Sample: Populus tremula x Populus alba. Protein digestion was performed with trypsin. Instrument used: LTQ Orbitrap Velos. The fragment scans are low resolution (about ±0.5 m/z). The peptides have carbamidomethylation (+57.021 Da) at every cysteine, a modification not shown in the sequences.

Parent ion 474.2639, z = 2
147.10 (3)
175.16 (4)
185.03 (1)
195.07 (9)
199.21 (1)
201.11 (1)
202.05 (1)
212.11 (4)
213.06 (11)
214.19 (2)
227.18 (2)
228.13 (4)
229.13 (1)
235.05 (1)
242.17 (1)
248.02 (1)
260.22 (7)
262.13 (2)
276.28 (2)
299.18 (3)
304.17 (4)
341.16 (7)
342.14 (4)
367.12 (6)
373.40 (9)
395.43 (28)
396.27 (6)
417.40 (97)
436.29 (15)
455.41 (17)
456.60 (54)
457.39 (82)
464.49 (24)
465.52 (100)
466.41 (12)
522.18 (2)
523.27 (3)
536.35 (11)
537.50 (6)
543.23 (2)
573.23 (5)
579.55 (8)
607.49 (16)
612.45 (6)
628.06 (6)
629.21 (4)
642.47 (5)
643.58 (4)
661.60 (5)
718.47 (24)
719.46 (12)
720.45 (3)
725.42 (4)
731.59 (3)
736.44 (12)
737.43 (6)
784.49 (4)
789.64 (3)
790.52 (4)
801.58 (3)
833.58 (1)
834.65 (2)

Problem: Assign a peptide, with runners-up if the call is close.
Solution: NPEAYILK, secure, 99%

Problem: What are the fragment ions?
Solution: 147.10 = y1 | 260.22 = y2 | 373.40 = y3 | 536.35 = y4 | 607.49 = y5 | 304.17 = y5^2 | 736.44 = y6 | 417.40 = y7^2 | 212.11 = b2 | 341.16 = b3 | 801.58 = b7 | 718.47 = y6-H2O | 195.07 = b2-NH3 | 784.49 = b7-NH3 | 465.52 = p-H2O^2 | 737.43 = y6 M+1

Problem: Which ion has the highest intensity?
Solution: The ion p-H2O^2 gives the peak at m/z 465.52; it corresponds to the whole peptide after loss of water.